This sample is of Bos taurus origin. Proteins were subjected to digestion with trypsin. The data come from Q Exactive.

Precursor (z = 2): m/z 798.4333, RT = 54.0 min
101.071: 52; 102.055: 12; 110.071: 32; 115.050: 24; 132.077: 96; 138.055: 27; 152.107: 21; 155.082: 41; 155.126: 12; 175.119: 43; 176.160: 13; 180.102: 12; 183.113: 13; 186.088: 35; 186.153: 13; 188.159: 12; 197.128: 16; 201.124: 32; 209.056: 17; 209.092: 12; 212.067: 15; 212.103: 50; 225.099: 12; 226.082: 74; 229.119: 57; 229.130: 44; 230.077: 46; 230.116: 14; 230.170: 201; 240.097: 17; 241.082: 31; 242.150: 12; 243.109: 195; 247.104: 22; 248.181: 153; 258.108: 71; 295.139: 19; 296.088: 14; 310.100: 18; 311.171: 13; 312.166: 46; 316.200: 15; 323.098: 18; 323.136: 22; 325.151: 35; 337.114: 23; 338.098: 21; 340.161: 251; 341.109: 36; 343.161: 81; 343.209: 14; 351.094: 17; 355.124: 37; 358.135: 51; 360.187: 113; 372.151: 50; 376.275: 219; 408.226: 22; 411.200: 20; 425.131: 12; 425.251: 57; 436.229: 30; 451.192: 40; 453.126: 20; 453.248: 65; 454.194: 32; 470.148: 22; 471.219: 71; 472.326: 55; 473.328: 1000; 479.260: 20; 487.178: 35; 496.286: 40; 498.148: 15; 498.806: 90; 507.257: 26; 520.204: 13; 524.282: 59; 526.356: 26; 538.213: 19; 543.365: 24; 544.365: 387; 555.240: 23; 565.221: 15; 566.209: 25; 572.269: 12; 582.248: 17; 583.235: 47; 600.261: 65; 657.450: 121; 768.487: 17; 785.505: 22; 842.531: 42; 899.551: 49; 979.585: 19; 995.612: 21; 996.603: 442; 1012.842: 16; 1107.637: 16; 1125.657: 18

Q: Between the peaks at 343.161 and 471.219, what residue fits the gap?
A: The gap equals 128.058 and corresponds to glutamine (Q), which has a residue mass of 128.059.

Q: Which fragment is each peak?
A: y(1)+ (376.275); y(2)+ (473.328); y(3)+ (544.365); y(4)+ (657.450); y(5)+ (785.505); y(6)+ (842.531); y(7)+ (899.551); y(8)+ (996.603); y(8)++ (498.806); b(2)+ (229.119); b(3)+ (343.161); b(4)+ (471.219); b(5)+ (600.261); y(3)-H2O+ (526.356); y(5)-NH3+ (768.487); y(8)-NH3+ (979.585); y(9)-H2O+ (1107.637); b(3)-H2O+ (325.151); b(4)-NH3+ (454.194); b(5)-H2O+ (582.248); b(5)-NH3+ (583.235); a(2)+ (201.124); a(5)+ (572.269); int(GG) (115.050); int(PG) (155.082); int(GQ) (186.088); int(PGG) (212.103); int(DN) (230.077); int(QE-CO) (230.116); int(QE-H2O) (240.097); int(QI) (242.150); int(NQ) (243.109); int(QE) (258.108); int(PGGQ) (340.161); int(DNQ) (358.135); int(NQE) (372.151); int(PGGQI) (453.248); int(DNQE) (487.178); int(PGGQIA) (524.282); Imm-Q (101.071); Imm-E (102.055); tag ion (230.170)

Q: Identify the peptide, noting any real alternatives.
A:
#1 LDNQEPGGQIAPK[+229.1629] (confidence 99%)

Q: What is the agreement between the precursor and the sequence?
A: The m/z should be 798.4332 in theory, so the error is +0.2 ppm.

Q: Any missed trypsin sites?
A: No site was missed.

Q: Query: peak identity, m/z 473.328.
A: Assignment for m/z 473.328: y(2)+, i.e. the last 2 residues (PK), charge 1+.